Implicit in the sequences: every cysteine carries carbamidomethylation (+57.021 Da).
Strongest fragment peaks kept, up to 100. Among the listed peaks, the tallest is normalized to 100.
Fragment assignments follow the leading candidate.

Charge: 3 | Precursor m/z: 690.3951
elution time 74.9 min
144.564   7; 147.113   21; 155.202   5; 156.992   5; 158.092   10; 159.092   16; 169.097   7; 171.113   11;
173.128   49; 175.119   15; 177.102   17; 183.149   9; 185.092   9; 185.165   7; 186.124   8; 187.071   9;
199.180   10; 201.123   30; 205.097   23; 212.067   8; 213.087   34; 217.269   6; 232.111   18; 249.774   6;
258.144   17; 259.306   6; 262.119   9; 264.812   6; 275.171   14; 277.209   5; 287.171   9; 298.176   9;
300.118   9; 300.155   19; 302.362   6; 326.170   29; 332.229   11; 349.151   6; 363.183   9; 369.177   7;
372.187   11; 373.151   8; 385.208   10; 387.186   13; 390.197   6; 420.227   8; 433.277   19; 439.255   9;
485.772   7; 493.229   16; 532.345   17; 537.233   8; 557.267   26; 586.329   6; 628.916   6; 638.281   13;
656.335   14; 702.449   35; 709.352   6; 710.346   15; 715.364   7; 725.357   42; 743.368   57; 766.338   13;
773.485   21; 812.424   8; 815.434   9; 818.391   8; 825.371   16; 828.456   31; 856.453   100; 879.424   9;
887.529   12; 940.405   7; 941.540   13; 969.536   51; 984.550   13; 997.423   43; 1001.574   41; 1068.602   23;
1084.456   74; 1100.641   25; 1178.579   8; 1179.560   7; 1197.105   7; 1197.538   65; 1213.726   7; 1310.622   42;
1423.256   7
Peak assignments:
y1	147.113
VTG internal	258.144
TGK internal	287.171
y3	332.229
b7-H2O(2+)	363.183
b7(2+)	372.187
y4	433.277
y5	532.345
b5	557.267
b6	656.335
y7	702.449
b7-H2O	725.357
b7	743.368
y8	773.485
a8	828.456
b8	856.453
y9	887.529
a9	941.540
b9	969.536
y10-NH3	984.550
y10	1001.574
b10	1068.602
y11	1100.641
y12	1213.726
What it could be:
1) REVGDVSILVNNAGIVTGKK, high, 99%
Molecular formula: C89H157N27O29; Theoretical neutral mass: 2068.1641 Da; Mass error: -0.3 ppm; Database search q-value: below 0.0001; Protein's organism: Dicentrarchus labrax

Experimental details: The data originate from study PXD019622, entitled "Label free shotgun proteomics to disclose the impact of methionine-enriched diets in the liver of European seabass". Source organism: Dicentrarchus labrax. Experimental condition: material: liver; time: 85 days of feeding. Proteolytic enzyme: trypsin. Instrument = Q Exactive.